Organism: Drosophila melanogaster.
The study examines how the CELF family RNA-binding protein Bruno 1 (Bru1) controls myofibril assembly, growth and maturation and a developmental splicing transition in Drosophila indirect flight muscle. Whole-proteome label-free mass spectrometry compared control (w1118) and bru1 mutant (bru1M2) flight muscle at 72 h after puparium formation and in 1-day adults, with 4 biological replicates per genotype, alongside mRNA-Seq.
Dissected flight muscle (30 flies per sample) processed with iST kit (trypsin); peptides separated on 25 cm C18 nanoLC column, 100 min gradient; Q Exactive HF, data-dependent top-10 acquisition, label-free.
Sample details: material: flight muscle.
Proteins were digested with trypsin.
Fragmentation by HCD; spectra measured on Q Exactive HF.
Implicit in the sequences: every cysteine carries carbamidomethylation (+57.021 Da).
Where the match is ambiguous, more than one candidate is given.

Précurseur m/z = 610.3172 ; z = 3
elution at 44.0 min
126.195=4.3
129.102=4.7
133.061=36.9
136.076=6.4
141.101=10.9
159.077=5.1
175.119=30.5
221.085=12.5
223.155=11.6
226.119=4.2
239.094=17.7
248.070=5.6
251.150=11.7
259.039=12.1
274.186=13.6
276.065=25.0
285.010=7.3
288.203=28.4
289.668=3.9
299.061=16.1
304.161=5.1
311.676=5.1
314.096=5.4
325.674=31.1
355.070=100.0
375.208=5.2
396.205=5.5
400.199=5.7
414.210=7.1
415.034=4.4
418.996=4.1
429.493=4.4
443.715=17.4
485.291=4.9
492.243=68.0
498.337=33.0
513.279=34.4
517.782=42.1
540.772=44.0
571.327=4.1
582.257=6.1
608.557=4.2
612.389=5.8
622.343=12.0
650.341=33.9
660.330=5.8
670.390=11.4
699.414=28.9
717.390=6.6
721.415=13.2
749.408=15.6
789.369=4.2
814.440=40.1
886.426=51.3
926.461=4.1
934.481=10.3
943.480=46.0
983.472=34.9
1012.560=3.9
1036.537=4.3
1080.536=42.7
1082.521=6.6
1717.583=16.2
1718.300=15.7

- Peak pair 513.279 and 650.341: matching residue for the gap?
  It works out to 137.062, which fits histidine (H) (residue mass 137.059).

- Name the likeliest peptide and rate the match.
  HIYVHVPPPEQEEVR [near certain]

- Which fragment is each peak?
  m/z 136.076: imm Y
m/z 175.119: y1
m/z 223.155: a2
m/z 251.150: b2
m/z 274.186: y2
m/z 325.674: b5(2+)
m/z 375.208: b6(2+)
m/z 396.205: b3-18
m/z 400.199: internal-YVH
m/z 414.210: b3
m/z 443.715: y7(2+)
m/z 492.243: y8(2+)
m/z 513.279: b4
m/z 540.772: y9(2+)
m/z 622.343: a5
m/z 650.341: b5
m/z 660.330: y5
m/z 721.415: a6
m/z 749.408: b6
m/z 789.369: y6
m/z 886.426: y7
m/z 983.472: y8
m/z 1080.536: y9

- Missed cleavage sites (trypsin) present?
  It has none.